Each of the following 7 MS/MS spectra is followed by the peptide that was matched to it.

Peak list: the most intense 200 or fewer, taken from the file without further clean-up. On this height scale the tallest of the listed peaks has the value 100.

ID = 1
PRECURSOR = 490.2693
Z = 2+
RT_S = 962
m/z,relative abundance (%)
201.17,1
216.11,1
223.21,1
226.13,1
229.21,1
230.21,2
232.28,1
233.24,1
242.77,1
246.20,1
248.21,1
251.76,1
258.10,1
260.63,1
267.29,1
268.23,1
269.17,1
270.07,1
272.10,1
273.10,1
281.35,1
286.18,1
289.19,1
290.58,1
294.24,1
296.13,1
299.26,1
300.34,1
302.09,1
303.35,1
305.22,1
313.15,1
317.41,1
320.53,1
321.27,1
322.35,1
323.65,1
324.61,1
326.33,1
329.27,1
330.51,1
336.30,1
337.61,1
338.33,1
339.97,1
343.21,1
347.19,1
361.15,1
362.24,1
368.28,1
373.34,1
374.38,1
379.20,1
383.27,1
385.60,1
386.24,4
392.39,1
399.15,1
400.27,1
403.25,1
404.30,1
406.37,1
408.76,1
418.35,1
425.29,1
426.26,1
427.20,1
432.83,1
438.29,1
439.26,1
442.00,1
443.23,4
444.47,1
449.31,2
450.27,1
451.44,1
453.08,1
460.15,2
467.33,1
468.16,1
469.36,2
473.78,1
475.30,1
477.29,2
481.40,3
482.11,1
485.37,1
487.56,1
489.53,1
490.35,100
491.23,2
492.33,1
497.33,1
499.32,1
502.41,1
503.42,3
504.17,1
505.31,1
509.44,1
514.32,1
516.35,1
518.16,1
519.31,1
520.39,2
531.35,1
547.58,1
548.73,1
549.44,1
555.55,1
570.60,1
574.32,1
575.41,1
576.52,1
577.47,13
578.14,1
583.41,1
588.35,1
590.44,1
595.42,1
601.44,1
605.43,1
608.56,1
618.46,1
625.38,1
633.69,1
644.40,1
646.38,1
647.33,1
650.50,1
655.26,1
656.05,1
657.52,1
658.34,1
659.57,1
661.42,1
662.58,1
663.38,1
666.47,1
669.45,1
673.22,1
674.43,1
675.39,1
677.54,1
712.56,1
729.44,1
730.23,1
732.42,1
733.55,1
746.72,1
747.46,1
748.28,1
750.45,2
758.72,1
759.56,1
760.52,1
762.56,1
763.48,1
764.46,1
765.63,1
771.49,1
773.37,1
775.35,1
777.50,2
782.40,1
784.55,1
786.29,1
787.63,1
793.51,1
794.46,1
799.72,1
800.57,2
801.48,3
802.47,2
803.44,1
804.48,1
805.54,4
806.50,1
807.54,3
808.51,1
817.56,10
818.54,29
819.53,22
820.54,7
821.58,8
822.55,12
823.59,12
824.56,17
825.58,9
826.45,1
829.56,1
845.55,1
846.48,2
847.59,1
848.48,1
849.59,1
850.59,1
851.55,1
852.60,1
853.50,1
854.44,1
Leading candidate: [TMTpro]-GSAGPMR 90%
Monoisotopic mass: 978.5241 Da
Precursor mass error: -0.1 ppm
Bonds covered: 4 of 6
Identified fragments:
  577.47 b4
  386.24 y3-NH3
  805.54 b6
  443.23 y4-NH3
  503.42 b3-NH3
  481.40 parent-H2O++
  520.39 b3
  449.31 b2
  806.50 b6 isotope
  531.35 y5
  403.25 y3
  514.32 y5-NH3
  450.27 b2 isotope
  404.30 y3 isotope

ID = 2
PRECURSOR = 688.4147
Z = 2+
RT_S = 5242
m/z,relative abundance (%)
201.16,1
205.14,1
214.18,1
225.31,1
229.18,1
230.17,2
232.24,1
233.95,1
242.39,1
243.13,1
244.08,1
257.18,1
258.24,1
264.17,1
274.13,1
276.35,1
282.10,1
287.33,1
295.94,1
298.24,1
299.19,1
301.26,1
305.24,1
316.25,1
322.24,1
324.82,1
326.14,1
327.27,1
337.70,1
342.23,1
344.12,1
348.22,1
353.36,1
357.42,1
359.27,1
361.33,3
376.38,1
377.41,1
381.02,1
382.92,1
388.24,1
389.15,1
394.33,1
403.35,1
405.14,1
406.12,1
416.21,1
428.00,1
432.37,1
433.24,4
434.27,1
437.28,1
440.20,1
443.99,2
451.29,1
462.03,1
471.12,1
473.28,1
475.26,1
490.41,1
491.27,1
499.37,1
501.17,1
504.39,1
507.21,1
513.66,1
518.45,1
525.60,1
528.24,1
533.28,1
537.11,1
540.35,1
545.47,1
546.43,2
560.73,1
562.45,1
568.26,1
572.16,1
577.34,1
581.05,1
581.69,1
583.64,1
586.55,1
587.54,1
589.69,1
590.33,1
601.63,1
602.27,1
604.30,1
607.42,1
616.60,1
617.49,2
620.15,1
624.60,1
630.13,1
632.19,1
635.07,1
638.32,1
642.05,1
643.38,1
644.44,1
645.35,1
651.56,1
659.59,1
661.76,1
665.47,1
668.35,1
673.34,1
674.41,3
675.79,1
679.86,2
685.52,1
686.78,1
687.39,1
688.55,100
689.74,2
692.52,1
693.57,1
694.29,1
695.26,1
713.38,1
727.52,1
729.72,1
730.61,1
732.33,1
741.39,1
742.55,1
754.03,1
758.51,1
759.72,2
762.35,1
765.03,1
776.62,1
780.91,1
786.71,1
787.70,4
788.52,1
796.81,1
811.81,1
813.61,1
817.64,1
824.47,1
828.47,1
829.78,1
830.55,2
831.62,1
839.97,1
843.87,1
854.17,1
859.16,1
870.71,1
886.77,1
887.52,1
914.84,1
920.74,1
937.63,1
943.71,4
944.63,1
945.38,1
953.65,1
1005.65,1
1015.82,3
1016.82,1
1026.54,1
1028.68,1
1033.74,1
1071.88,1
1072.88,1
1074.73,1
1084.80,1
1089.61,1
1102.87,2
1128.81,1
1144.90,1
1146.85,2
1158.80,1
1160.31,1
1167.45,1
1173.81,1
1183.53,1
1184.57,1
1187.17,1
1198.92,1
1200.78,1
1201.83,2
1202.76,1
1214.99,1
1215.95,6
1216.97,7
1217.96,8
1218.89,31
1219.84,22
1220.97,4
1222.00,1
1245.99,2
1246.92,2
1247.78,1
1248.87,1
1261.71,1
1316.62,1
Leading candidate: [TMTpro]-QLAGLVESVR 99%
Monoisotopic mass: 1374.8156 Da
Precursor mass error: -0.5 ppm
Bonds covered: 9 of 9
Identified fragments:
  787.70 b5
  433.24 b1
  943.71 y9
  361.33 y3
  1015.82 b7
  674.41 b4
  546.43 b2
  1201.83 b9
  830.55 y8
  617.49 b3
  1102.87 b8
  886.77 b6
  434.27 b1 isotope
  257.18 y2-NH3
  1202.76 b9 isotope
  742.55 y7-NH3
  490.41 y4
  518.45 a2
  788.52 b5 isotope
  831.62 y8 isotope
  944.63 y9 isotope
  1016.82 b7 isotope

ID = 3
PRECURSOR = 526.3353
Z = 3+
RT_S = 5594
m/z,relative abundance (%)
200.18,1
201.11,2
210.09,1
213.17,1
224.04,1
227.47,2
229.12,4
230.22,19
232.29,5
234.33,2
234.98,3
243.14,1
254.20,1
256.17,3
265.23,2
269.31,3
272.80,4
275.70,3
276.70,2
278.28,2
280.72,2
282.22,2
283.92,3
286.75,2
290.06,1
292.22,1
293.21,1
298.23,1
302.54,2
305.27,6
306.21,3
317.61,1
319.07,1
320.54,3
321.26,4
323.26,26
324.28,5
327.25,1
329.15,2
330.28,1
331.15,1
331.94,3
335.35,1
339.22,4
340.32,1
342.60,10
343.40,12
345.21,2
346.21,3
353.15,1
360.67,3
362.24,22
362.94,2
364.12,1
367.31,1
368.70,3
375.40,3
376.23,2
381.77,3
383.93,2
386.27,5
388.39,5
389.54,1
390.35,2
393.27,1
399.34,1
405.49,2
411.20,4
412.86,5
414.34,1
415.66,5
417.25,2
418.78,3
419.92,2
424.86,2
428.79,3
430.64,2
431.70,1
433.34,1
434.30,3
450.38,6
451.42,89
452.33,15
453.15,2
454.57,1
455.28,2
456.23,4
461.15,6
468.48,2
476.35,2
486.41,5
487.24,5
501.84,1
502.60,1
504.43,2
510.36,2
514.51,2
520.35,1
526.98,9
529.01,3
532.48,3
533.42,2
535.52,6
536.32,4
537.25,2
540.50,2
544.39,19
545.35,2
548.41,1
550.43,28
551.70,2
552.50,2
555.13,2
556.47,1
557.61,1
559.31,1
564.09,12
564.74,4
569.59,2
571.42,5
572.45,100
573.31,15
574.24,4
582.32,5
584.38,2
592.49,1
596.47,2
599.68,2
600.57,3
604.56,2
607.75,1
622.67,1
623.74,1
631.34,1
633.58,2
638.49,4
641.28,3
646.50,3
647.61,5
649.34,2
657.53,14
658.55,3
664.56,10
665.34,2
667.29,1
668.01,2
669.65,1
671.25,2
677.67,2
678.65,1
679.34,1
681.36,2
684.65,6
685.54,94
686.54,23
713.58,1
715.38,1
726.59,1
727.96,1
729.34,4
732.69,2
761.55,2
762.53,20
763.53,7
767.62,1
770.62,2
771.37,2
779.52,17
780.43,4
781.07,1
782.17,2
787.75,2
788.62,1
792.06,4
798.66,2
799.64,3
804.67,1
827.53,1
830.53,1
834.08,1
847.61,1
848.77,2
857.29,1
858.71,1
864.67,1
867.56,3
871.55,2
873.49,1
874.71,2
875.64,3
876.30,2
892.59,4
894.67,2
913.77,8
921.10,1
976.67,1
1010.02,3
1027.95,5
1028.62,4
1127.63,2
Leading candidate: [TMTpro]-GPILLDNVK[TMTpro] 99%
Monoisotopic mass: 1575.9845 Da
Precursor mass error: -0.3 ppm
Bonds covered: 8 of 8
Identified fragments:
  572.45 b3
  685.54 b4
  451.42 y1
  550.43 y2
  686.54 b4 isotope
  362.24 b1
  762.53 y4-NH3
  230.22 b2++
  544.39 a3
  779.52 y4
  573.31 b3 isotope
  452.33 y1 isotope
  657.53 a4
  343.40 b4++
  564.09 b8++
  664.56 y3
  913.77 b6
  763.53 y4-NH3 isotope
  892.59 y5
  780.43 y4 isotope
  532.48 y2-H2O
  646.50 y3-H2O

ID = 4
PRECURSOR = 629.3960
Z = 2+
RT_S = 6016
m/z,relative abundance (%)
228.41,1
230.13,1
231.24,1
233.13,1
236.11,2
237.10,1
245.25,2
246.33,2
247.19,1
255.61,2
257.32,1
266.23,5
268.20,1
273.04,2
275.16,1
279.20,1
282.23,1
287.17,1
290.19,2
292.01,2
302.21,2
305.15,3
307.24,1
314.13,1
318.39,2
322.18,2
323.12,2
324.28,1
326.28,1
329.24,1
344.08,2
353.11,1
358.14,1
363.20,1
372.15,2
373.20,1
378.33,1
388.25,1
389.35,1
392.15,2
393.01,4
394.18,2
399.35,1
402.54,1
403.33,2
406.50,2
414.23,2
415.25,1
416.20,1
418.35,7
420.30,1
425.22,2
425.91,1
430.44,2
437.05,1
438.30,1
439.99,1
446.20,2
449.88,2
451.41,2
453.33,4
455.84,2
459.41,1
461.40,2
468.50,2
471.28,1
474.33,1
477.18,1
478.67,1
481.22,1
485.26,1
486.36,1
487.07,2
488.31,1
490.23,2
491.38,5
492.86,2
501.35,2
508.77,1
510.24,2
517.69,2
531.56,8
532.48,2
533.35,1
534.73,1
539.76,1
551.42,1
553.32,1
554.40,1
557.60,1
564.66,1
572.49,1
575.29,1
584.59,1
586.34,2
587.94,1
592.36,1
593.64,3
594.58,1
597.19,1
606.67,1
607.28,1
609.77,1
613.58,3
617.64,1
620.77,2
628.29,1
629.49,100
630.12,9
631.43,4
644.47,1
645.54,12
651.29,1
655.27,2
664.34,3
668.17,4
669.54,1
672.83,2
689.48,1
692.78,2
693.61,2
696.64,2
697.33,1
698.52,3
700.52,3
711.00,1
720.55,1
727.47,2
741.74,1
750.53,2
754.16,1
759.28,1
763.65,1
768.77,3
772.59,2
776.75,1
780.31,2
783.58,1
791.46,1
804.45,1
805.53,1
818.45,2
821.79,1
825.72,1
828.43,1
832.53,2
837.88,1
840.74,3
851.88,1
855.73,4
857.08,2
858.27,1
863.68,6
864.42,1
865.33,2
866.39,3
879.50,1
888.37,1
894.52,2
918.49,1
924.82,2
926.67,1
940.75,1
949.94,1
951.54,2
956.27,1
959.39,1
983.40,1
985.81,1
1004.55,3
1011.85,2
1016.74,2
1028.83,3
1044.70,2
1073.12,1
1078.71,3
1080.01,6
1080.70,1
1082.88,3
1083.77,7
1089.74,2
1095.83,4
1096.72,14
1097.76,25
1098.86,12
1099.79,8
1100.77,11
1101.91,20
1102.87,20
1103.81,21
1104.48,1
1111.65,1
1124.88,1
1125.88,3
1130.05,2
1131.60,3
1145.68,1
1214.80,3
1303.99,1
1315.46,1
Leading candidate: [TMTpro]-ILNPLLDR 90%
Monoisotopic mass: 1256.7777 Da
Precursor mass error: -0.2 ppm
Bonds covered: 6 of 7
Identified fragments:
  645.54 b3
  531.56 b2
  1083.77 b7
  418.35 b1
  855.73 b5
  613.58 y5
  403.33 y3
  727.47 y6
  620.77 parent-H2O++
  290.19 y2
  532.48 b2 isotope

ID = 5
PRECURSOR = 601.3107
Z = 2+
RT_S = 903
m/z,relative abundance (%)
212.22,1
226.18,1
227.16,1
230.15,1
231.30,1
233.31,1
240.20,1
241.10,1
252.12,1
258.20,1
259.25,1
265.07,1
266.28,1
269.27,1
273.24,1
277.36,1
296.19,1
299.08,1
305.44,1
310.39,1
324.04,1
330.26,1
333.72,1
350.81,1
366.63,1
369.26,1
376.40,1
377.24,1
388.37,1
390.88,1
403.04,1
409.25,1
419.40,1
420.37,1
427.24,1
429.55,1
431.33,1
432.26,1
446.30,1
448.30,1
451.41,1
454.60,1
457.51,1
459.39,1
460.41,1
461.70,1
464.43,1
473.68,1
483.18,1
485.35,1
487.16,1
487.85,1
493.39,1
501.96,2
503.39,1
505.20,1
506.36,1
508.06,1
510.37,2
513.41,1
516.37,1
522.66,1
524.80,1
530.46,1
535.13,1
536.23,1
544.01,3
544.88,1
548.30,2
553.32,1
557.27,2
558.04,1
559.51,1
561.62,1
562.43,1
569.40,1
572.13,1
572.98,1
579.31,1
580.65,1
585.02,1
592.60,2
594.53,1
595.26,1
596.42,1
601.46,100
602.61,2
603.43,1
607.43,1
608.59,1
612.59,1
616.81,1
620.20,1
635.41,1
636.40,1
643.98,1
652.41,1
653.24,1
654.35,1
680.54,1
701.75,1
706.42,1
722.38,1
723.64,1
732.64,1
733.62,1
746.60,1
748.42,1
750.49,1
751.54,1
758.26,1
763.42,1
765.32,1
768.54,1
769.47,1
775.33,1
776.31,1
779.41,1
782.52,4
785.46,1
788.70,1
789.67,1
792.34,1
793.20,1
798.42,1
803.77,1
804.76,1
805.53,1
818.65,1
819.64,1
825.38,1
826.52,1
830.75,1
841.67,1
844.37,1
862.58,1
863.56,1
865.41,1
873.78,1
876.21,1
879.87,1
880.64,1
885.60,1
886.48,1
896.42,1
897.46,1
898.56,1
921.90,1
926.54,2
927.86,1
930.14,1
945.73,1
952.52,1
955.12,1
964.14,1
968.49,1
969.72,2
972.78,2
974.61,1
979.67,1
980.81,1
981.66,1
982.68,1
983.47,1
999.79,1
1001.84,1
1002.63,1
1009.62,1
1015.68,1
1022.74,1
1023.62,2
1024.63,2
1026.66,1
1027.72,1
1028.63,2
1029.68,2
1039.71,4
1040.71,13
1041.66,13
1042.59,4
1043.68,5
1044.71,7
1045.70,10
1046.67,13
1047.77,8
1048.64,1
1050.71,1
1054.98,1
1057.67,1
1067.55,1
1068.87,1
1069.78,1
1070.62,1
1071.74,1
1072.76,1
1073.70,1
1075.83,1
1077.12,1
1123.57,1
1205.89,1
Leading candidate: [TMTpro]-DQTGGYTR 90%
Monoisotopic mass: 1200.6060 Da
Precursor mass error: +0.7 ppm
Bonds covered: 7 of 7
Identified fragments:
  782.52 y7
  592.60 parent-H2O++
  926.54 b6
  548.30 b2
  1027.72 b7
  654.35 y6
  553.32 y5
  763.42 b5
  420.37 b1
  706.42 b4

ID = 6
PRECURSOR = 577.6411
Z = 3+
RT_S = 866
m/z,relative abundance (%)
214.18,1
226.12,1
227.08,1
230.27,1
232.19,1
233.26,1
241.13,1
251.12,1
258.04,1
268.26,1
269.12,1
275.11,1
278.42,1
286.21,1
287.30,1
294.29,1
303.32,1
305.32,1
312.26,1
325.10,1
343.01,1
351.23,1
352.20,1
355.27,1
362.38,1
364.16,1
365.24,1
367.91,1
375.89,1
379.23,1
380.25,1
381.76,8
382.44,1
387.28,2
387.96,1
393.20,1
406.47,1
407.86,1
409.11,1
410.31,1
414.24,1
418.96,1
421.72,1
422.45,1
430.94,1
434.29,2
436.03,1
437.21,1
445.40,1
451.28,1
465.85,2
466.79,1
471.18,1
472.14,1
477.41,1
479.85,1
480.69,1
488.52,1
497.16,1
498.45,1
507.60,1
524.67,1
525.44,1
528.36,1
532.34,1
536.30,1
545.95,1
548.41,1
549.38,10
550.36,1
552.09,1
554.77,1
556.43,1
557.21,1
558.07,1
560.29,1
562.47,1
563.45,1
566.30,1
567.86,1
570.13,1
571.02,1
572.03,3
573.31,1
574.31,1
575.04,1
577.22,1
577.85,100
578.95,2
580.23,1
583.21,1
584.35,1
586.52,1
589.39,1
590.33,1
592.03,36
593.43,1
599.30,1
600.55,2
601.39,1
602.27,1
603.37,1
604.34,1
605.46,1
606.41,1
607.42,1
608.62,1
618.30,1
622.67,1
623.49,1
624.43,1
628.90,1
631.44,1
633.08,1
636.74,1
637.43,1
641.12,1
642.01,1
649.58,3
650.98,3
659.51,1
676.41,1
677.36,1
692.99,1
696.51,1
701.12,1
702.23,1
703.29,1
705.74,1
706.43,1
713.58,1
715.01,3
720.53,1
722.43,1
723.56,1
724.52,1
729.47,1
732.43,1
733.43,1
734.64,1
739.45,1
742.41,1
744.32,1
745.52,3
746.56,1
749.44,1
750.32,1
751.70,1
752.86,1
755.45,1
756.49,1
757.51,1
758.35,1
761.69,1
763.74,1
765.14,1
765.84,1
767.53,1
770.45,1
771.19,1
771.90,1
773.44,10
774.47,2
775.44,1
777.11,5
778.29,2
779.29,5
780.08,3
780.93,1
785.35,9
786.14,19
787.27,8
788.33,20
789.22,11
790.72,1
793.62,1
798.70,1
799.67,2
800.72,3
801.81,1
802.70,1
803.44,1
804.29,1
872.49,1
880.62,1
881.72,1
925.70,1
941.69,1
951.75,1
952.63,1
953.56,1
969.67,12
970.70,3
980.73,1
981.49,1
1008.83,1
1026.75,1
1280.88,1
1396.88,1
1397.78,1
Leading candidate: [TMTpro]-EDGRPVPSGTQQR 99%
Monoisotopic mass: 1729.9032 Da
Precursor mass error: -1.0 ppm
Bonds covered: 10 of 12
Identified fragments:
  592.03 y11++
  969.67 y9
  773.44 y7
  549.38 b2
  381.76 b4++
  779.29 b12++
  649.58 y12++
  745.52 b4-NH3
  715.01 b11++
  970.70 y9 isotope
  650.98 b10++
  434.29 b1
  774.47 y7 isotope
  600.55 b9++
  387.28 y7++
  479.85 b6++
  550.36 b2 isotope
  676.41 y6
  606.41 b3
  303.32 y2
  746.56 b4-NH3 isotope
  607.42 b3 isotope
  677.36 y6 isotope

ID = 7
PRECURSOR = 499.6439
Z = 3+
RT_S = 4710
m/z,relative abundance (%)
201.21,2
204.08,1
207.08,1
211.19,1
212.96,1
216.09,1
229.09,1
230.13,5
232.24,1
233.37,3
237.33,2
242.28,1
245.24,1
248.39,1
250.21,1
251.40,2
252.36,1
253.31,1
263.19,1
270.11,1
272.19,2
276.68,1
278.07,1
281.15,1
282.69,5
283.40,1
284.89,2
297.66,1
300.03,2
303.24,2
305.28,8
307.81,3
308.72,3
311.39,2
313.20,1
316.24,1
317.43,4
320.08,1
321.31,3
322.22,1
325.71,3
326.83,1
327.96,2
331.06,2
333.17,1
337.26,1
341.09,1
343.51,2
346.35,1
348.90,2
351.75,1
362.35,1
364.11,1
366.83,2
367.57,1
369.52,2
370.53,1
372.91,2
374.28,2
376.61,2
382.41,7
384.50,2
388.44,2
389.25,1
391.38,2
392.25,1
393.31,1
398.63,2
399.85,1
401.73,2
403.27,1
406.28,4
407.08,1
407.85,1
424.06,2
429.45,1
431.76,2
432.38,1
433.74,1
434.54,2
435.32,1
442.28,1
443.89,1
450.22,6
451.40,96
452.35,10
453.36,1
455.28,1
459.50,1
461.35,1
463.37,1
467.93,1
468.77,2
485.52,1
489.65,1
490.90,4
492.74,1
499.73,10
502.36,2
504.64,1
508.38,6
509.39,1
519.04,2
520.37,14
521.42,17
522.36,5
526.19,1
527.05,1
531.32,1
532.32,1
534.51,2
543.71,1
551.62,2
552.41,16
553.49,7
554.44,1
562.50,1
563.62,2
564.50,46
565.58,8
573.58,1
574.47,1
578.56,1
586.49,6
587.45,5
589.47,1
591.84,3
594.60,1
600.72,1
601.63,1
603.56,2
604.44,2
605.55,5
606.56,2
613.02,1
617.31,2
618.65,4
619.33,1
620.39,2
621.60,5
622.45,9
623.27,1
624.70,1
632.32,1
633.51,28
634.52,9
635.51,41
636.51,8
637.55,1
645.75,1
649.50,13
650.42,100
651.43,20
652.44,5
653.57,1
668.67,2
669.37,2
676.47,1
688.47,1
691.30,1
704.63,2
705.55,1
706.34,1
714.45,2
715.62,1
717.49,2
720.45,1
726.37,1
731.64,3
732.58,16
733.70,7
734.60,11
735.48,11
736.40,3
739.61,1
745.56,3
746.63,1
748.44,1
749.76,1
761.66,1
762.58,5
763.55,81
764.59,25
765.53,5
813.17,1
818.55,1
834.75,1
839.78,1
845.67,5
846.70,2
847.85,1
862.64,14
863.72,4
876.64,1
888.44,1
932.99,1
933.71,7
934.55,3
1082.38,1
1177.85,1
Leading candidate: [TMTpro]-TDEIVALK[TMTpro] 99%
Monoisotopic mass: 1495.9107 Da
Precursor mass error: -0.5 ppm
Bonds covered: 7 of 7
Identified fragments:
  650.42 b3
  451.40 y1
  763.55 b4
  564.50 y2
  635.51 y3
  764.59 b4 isotope
  651.43 b3 isotope
  521.42 b2
  862.64 b5
  735.48 a4
  734.60 y4
  452.35 y1 isotope
  622.45 a3
  636.51 y3 isotope
  565.58 y2 isotope
  382.41 b4++
  933.71 b6
  522.36 b2 isotope
  863.72 b5 isotope
  406.28 b1
  934.55 b6 isotope

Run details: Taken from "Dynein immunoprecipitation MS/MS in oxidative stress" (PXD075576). Species: Homo sapiens. The study examines how oxidative stress triggers dynein-driven perinuclear clustering of organelles and whether this changes dynein's protein interactions. Dynein was immunoprecipitated from human cells under oxidative stress and control conditions, and co-precipitated proteins were quantified by TMT multiplexing. The digesting enzyme was trypsin. For these measurements the instrument was Orbitrap Eclipse and fragmentation was done by HCD. Fragments were measured at unit resolution, so match them within 0.5 m/z.